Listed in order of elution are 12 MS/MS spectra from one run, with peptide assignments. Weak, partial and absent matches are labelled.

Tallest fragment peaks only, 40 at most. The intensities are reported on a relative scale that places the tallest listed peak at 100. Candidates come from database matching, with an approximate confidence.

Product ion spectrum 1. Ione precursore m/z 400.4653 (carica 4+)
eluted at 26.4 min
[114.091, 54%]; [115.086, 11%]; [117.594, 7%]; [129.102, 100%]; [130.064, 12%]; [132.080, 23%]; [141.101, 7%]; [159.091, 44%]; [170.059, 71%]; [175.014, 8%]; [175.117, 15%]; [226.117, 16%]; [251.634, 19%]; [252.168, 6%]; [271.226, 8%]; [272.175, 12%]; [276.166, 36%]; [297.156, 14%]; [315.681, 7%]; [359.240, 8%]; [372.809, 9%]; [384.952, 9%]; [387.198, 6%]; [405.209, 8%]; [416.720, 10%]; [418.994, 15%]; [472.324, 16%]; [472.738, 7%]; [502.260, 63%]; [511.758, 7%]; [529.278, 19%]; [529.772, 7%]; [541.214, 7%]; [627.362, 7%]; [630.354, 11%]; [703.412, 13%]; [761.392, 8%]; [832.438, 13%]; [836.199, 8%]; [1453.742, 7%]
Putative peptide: WIKNPQAMKPETR [very high]
Bond coverage: 8 of 12
Organism: Nitrospira moscoviensis
Observed mass: 1597.832 Da
Fragment assignments:
[114.091, 54%] none; [115.086, 11%] none; [117.594, 7%] none; [129.102, 100%] none; [130.064, 12%] none; [132.080, 23%] none; [141.101, 7%] none; [159.091, 44%] imm. W; [170.059, 71%] none; [175.014, 8%] none; [175.117, 15%] y1; [226.117, 16%] none; [251.634, 19%] y4^2+; [252.168, 6%] none; [271.226, 8%] none; [272.175, 12%] a2; [276.166, 36%] y2; [297.156, 14%] internal PQA; [315.681, 7%] y5^2+; [359.240, 8%] none; [372.809, 9%] none; [384.952, 9%] none; [387.198, 6%] y3-H2O; [405.209, 8%] y3; [416.720, 10%] y7^2+; [418.994, 15%] none; [472.324, 16%] none; [472.738, 7%] none; [502.260, 63%] y4; [511.758, 7%] none; [529.278, 19%] y9^2+; [529.772, 7%] none; [541.214, 7%] none; [627.362, 7%] none; [630.354, 11%] y5; [703.412, 13%] none; [761.392, 8%] y6; [832.438, 13%] y7; [836.199, 8%] none; [1453.742, 7%] none

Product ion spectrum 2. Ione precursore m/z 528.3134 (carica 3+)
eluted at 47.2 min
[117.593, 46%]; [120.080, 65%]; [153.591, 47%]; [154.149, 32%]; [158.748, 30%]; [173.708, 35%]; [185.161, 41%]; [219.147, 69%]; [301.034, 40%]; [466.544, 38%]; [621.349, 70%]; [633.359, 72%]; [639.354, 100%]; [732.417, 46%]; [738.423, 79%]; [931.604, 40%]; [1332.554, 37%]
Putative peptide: GRGPVATVLVQSGTLK [high]
Bond coverage: 4 of 15
Organism: Nitrospira moscoviensis
Observed mass: 1581.918 Da
Fragment assignments:
[117.593, 46%] none; [120.080, 65%] none; [153.591, 47%] none; [154.149, 32%] none; [158.748, 30%] none; [173.708, 35%] none; [185.161, 41%] none; [219.147, 69%] none; [301.034, 40%] none; [466.544, 38%] none; [621.349, 70%] b7-H2O; [633.359, 72%] y6; [639.354, 100%] b7; [732.417, 46%] y7; [738.423, 79%] b8; [931.604, 40%] none; [1332.554, 37%] none

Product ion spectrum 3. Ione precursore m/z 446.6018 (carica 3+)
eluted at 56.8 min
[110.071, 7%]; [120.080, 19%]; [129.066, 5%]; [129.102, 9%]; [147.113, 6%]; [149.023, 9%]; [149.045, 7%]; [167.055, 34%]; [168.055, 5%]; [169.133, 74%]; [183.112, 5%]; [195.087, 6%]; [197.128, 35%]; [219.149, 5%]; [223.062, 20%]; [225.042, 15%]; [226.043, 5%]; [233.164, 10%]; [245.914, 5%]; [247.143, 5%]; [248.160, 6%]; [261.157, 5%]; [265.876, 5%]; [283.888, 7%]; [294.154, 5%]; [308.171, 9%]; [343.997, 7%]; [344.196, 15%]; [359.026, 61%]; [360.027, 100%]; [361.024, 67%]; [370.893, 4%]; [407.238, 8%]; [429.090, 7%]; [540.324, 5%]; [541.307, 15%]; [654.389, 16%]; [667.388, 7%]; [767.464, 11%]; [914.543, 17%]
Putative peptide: AGVPVFIIGHVTK [very high]
Bond coverage: 8 of 12
Organism: Nitrospira moscoviensis
Observed mass: 1336.784 Da
Fragment assignments:
[110.071, 7%] imm. H; [120.080, 19%] imm. F; [129.066, 5%] b2; [129.102, 9%] y1-H2O; [147.113, 6%] y1; [149.023, 9%] none; [149.045, 7%] none; [167.055, 34%] none; [168.055, 5%] none; [169.133, 74%] none; [183.112, 5%] none; [195.087, 6%] none; [197.128, 35%] none; [219.149, 5%] none; [223.062, 20%] none; [225.042, 15%] none; [226.043, 5%] none; [233.164, 10%] none; [245.914, 5%] none; [247.143, 5%] none; [248.160, 6%] y2; [261.157, 5%] none; [265.876, 5%] none; [283.888, 7%] none; [294.154, 5%] none; [308.171, 9%] none; [343.997, 7%] none; [344.196, 15%] none; [359.026, 61%] none; [360.027, 100%] none; [361.024, 67%] none; [370.893, 4%] y10^3+; [407.238, 8%] none; [429.090, 7%] none; [540.324, 5%] none; [541.307, 15%] y5; [654.389, 16%] y6; [667.388, 7%] none; [767.464, 11%] y7; [914.543, 17%] y8

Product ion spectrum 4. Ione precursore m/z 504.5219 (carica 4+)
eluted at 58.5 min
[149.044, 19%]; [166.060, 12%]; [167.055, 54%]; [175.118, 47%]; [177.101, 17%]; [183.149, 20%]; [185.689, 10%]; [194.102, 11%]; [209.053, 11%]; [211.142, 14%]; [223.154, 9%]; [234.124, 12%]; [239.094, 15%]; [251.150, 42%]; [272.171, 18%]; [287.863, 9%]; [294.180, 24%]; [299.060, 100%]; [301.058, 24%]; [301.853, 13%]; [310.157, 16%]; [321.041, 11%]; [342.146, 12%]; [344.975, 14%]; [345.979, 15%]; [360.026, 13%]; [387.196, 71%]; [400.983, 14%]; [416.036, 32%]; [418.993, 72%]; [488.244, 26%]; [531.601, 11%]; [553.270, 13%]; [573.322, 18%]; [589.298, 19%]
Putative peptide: LHQFNKVELVAFTTPDR [high]
Bond coverage: 4 of 16
Organism: Nitrospira moscoviensis
Observed mass: 2014.058 Da
Fragment assignments:
[149.044, 19%] none; [166.060, 12%] none; [167.055, 54%] none; [175.118, 47%] y1; [177.101, 17%] none; [183.149, 20%] none; [185.689, 10%] none; [194.102, 11%] y3^2+; [209.053, 11%] none; [211.142, 14%] none; [223.154, 9%] a2; [234.124, 12%] none; [239.094, 15%] none; [251.150, 42%] b2; [272.171, 18%] none; [287.863, 9%] none; [294.180, 24%] none; [299.060, 100%] none; [301.058, 24%] none; [301.853, 13%] none; [310.157, 16%] none; [321.041, 11%] none; [342.146, 12%] none; [344.975, 14%] none; [345.979, 15%] none; [360.026, 13%] none; [387.196, 71%] y3; [400.983, 14%] none; [416.036, 32%] none; [418.993, 72%] none; [488.244, 26%] y4; [531.601, 11%] none; [553.270, 13%] none; [573.322, 18%] none; [589.298, 19%] none

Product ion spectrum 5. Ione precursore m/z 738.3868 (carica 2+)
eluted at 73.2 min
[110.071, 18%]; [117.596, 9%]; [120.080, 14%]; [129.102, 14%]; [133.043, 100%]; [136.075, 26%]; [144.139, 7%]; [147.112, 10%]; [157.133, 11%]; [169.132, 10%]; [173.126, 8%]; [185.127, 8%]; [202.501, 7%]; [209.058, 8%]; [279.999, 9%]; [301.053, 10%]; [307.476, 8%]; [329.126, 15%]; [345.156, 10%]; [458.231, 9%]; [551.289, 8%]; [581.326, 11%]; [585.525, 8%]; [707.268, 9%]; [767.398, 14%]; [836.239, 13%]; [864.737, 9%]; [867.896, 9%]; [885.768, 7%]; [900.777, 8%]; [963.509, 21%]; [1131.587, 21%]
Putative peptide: ALC(cam)PAPVWTYGLK [high]
Bond coverage: 6 of 12
Organism: Nitrospira moscoviensis
Observed mass: 1474.759 Da
Fragment assignments:
[110.071, 18%] none; [117.596, 9%] none; [120.080, 14%] none; [129.102, 14%] y1-H2O; [133.043, 100%] imm. C(cam); [136.075, 26%] imm. Y; [144.139, 7%] none; [147.112, 10%] y1; [157.133, 11%] a2; [169.132, 10%] none; [173.126, 8%] none; [185.127, 8%] b2; [202.501, 7%] none; [209.058, 8%] none; [279.999, 9%] none; [301.053, 10%] none; [307.476, 8%] none; [329.126, 15%] none; [345.156, 10%] b3; [458.231, 9%] none; [551.289, 8%] none; [581.326, 11%] y5; [585.525, 8%] none; [707.268, 9%] none; [767.398, 14%] y6; [836.239, 13%] none; [864.737, 9%] none; [867.896, 9%] none; [885.768, 7%] none; [900.777, 8%] none; [963.509, 21%] y8; [1131.587, 21%] none

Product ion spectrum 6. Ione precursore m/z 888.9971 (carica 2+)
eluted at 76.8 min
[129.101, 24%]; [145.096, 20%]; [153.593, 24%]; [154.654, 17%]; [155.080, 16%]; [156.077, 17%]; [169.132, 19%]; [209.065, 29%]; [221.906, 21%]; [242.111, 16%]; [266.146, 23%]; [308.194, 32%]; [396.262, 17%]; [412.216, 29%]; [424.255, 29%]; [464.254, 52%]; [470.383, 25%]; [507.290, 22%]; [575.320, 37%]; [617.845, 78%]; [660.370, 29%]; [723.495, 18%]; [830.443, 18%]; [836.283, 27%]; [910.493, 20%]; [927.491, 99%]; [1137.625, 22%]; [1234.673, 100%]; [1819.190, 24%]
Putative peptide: ATSIGLPPLPPGTPMTVK [high]
Bond coverage: 5 of 17
Organism: Nitrospira moscoviensis
Observed mass: 1775.980 Da
Fragment assignments:
[129.101, 24%] y1-H2O; [145.096, 20%] a2; [153.593, 24%] none; [154.654, 17%] none; [155.080, 16%] b2-H2O; [156.077, 17%] none; [169.132, 19%] none; [209.065, 29%] none; [221.906, 21%] none; [242.111, 16%] b3-H2O; [266.146, 23%] none; [308.194, 32%] internal LPP; [396.262, 17%] none; [412.216, 29%] b5-H2O; [424.255, 29%] none; [464.254, 52%] y9^2+; [470.383, 25%] none; [507.290, 22%] none; [575.320, 37%] y5; [617.845, 78%] y12^2+; [660.370, 29%] none; [723.495, 18%] none; [830.443, 18%] y8; [836.283, 27%] none; [910.493, 20%] none; [927.491, 99%] y9; [1137.625, 22%] y11; [1234.673, 100%] y12; [1819.190, 24%] none

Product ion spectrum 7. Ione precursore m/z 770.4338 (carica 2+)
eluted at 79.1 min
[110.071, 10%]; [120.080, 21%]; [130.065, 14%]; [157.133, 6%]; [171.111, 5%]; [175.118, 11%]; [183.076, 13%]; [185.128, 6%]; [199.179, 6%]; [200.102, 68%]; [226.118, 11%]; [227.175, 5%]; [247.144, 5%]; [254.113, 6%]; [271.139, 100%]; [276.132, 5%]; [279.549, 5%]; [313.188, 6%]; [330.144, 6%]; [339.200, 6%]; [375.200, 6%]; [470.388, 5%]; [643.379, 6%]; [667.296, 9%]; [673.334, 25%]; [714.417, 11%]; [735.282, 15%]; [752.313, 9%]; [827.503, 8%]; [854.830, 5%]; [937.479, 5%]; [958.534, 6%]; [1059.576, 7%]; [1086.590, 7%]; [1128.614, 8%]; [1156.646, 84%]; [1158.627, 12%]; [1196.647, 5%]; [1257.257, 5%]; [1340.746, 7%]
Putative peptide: AQALPTMIAAQVIGR [very high]
Bond coverage: 9 of 14
Organism: Nitrospira moscoviensis
Observed mass: 1538.853 Da
Fragment assignments:
[110.071, 10%] none; [120.080, 21%] none; [130.065, 14%] none; [157.133, 6%] internal AL-CO; [171.111, 5%] internal IG; [175.118, 11%] y1; [183.076, 13%] b2-NH3; [185.128, 6%] internal AL; [199.179, 6%] none; [200.102, 68%] b2; [226.118, 11%] none; [227.175, 5%] none; [247.144, 5%] none; [254.113, 6%] b3-NH3; [271.139, 100%] b3; [276.132, 5%] none; [279.549, 5%] none; [313.188, 6%] none; [330.144, 6%] internal PTM; [339.200, 6%] none; [375.200, 6%] none; [470.388, 5%] none; [643.379, 6%] y6; [667.296, 9%] none; [673.334, 25%] none; [714.417, 11%] y7; [735.282, 15%] none; [752.313, 9%] none; [827.503, 8%] y8; [854.830, 5%] none; [937.479, 5%] none; [958.534, 6%] y9; [1059.576, 7%] y10; [1086.590, 7%] none; [1128.614, 8%] none; [1156.646, 84%] y11; [1158.627, 12%] none; [1196.647, 5%] none; [1257.257, 5%] none; [1340.746, 7%] y13

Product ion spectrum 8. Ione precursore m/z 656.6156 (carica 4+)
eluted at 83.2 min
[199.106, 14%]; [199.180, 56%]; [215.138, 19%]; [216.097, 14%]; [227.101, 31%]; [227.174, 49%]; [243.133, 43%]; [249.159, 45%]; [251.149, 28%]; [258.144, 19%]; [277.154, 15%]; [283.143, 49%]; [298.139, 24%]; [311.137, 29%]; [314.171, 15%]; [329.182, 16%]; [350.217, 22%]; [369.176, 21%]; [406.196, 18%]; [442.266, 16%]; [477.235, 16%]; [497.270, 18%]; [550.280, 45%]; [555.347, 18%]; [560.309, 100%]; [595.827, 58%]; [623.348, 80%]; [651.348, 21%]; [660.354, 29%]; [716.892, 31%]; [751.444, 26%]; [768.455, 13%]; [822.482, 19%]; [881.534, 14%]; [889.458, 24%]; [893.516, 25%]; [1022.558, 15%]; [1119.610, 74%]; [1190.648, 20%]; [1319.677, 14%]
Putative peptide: ILISQLGGVFYIEAPEAAKPHIEK [very high]
Bond coverage: 12 of 23
Organism: Nitrospira moscoviensis
Observed mass: 2622.433 Da
Fragment assignments:
[199.106, 14%] internal PE-CO; [199.180, 56%] a2; [215.138, 19%] internal IE-CO; [216.097, 14%] internal SQ; [227.101, 31%] internal PE; [227.174, 49%] b2; [243.133, 43%] internal IE; [249.159, 45%] internal YI-CO; [251.149, 28%] y6^3+; [258.144, 19%] y2-H2O; [277.154, 15%] internal YI; [283.143, 49%] internal FY-CO; [298.139, 24%] internal EAP; [311.137, 29%] internal FY; [314.171, 15%] internal IEA; [329.182, 16%] internal ISQ; [350.217, 22%] none; [369.176, 21%] internal APEA; [406.196, 18%] internal YIE; [442.266, 16%] internal LISQ; [477.235, 16%] internal YIEA; [497.270, 18%] internal PEAAK; [550.280, 45%] none; [555.347, 18%] b5; [560.309, 100%] y10^2+; [595.827, 58%] y11^2+; [623.348, 80%] y5; [651.348, 21%] y12-H2O^2+; [660.354, 29%] y12^2+; [716.892, 31%] y13^2+; [751.444, 26%] y6; [768.455, 13%] none; [822.482, 19%] y7; [881.534, 14%] b9; [889.458, 24%] none; [893.516, 25%] y8; [1022.558, 15%] y9; [1119.610, 74%] y10; [1190.648, 20%] y11; [1319.677, 14%] y12

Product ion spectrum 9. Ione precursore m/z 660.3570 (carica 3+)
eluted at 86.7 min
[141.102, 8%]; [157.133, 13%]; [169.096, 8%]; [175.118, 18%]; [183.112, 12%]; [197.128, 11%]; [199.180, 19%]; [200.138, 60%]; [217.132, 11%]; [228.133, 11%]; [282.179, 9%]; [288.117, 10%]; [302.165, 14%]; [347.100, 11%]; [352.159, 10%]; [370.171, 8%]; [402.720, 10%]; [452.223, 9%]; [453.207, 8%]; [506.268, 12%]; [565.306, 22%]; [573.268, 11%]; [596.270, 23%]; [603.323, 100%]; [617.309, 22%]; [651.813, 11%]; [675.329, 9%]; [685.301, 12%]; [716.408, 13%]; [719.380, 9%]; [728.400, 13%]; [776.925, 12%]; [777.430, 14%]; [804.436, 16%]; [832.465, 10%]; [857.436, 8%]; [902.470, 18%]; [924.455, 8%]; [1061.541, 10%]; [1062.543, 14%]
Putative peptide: SAHGVLPAALTELC(cam)GEIIK [high]
Bond coverage: 6 of 18
Organism: Nitrospira moscoviensis
Observed mass: 1978.049 Da
Fragment assignments:
[141.102, 8%] none; [157.133, 13%] none; [169.096, 8%] none; [175.118, 18%] none; [183.112, 12%] none; [197.128, 11%] none; [199.180, 19%] none; [200.138, 60%] none; [217.132, 11%] none; [228.133, 11%] none; [282.179, 9%] none; [288.117, 10%] none; [302.165, 14%] none; [347.100, 11%] none; [352.159, 10%] none; [370.171, 8%] none; [402.720, 10%] b9^2+; [452.223, 9%] b5; [453.207, 8%] none; [506.268, 12%] none; [565.306, 22%] b6; [573.268, 11%] none; [596.270, 23%] none; [603.323, 100%] none; [617.309, 22%] none; [651.813, 11%] none; [675.329, 9%] none; [685.301, 12%] none; [716.408, 13%] none; [719.380, 9%] y6; [728.400, 13%] none; [776.925, 12%] none; [777.430, 14%] none; [804.436, 16%] b9; [832.465, 10%] y7; [857.436, 8%] none; [902.470, 18%] y17-NH3^2+; [924.455, 8%] none; [1061.541, 10%] none; [1062.543, 14%] y9

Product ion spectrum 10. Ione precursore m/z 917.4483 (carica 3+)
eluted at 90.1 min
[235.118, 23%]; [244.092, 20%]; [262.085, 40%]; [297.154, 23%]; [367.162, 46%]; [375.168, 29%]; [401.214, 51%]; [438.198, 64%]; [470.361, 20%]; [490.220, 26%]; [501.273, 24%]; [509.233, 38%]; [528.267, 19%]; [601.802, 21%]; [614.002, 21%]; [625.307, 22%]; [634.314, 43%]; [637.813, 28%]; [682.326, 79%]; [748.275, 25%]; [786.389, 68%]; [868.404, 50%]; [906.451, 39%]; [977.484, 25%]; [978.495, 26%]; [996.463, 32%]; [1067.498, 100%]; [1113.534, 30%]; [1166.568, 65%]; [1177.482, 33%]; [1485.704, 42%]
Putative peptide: (pyro)-QTPGAAPWHALTAEAVVAQWGSHPER [high]
Bond coverage: 12 of 25
Organism: Nitrospira moscoviensis
Observed mass: 2749.323 Da
Fragment assignments:
[235.118, 23%] internal HP; [244.092, 20%] none; [262.085, 40%] none; [297.154, 23%] internal PGAA; [367.162, 46%] b4; [375.168, 29%] none; [401.214, 51%] y3; [438.198, 64%] b5; [470.361, 20%] none; [490.220, 26%] y8-NH3^2+; [501.273, 24%] none; [509.233, 38%] b6; [528.267, 19%] none; [601.802, 21%] none; [614.002, 21%] none; [625.307, 22%] y5; [634.314, 43%] b13-H2O^2+; [637.813, 28%] none; [682.326, 79%] y6; [748.275, 25%] none; [786.389, 68%] none; [868.404, 50%] y7; [906.451, 39%] none; [977.484, 25%] none; [978.495, 26%] none; [996.463, 32%] y8; [1067.498, 100%] y9; [1113.534, 30%] b11; [1166.568, 65%] y10; [1177.482, 33%] none; [1485.704, 42%] b15

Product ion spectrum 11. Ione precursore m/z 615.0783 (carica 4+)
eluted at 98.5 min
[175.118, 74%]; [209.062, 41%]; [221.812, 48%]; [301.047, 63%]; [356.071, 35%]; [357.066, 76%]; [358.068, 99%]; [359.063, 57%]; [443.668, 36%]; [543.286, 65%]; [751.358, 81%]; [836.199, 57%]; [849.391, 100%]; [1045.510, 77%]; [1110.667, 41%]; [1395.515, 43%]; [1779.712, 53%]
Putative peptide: DVHHALEILGLTLPVTSEDLER [low]
Observed mass: 2456.284 Da
Fragment assignments:
[175.118, 74%] y1; [209.062, 41%] none; [221.812, 48%] none; [301.047, 63%] none; [356.071, 35%] none; [357.066, 76%] none; [358.068, 99%] none; [359.063, 57%] none; [443.668, 36%] none; [543.286, 65%] b10^2+; [751.358, 81%] none; [836.199, 57%] none; [849.391, 100%] y7; [1045.510, 77%] y9; [1110.667, 41%] none; [1395.515, 43%] none; [1779.712, 53%] none

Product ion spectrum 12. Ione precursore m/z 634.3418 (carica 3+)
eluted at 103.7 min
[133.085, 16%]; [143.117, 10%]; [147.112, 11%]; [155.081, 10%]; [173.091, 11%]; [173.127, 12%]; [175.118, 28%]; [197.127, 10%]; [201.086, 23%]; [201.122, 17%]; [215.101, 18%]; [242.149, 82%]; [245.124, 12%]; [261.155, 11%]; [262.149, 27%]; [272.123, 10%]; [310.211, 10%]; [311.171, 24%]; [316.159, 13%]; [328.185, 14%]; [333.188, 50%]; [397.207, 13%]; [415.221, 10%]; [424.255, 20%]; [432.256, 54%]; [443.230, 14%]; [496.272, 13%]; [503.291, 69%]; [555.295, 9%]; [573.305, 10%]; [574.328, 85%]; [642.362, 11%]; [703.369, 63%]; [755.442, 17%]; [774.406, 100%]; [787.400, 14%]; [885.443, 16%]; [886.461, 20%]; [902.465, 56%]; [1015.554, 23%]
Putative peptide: AGIMSIVDVLQAEAAVASR [very high]
Bond coverage: 13 of 18
Organism: Nitrospira moscoviensis
Observed mass: 1900.004 Da
Fragment assignments:
[133.085, 16%] none; [143.117, 10%] none; [147.112, 11%] none; [155.081, 10%] none; [173.091, 11%] internal AE-CO; [173.127, 12%] internal SI-CO; [175.118, 28%] y1; [197.127, 10%] none; [201.086, 23%] internal AE; [201.122, 17%] internal SI; [215.101, 18%] internal VD; [242.149, 82%] b3; [245.124, 12%] y2-NH3; [261.155, 11%] none; [262.149, 27%] y2; [272.123, 10%] internal AEA; [310.211, 10%] none; [311.171, 24%] none; [316.159, 13%] y3-NH3; [328.185, 14%] internal IVD; [333.188, 50%] y3; [397.207, 13%] none; [415.221, 10%] none; [424.255, 20%] none; [432.256, 54%] y4; [443.230, 14%] none; [496.272, 13%] none; [503.291, 69%] y5; [555.295, 9%] b6-H2O; [573.305, 10%] b6; [574.328, 85%] y6; [642.362, 11%] none; [703.369, 63%] y7; [755.442, 17%] none; [774.406, 100%] y8; [787.400, 14%] b8; [885.443, 16%] y9-NH3; [886.461, 20%] b9; [902.465, 56%] y9; [1015.554, 23%] y10

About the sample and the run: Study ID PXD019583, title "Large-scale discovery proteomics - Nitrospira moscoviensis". Organism(s): Nitrospira moscoviensis. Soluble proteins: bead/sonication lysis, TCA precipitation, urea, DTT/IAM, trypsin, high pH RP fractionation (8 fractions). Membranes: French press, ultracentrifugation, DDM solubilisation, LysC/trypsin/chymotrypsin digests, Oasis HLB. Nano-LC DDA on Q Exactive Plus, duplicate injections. Conditions of this sample: run type: fraction series; strain: M-1; genome: NZ_CP011801.1; material: cells; medium: NOB mineral salts medium with nitrite; setting: membrane bioreactor, steady state; extract: soluble protein fraction, high pH reversed-phase fractionated; fraction: high pH fraction 7. The peptides result from digestion with trypsin.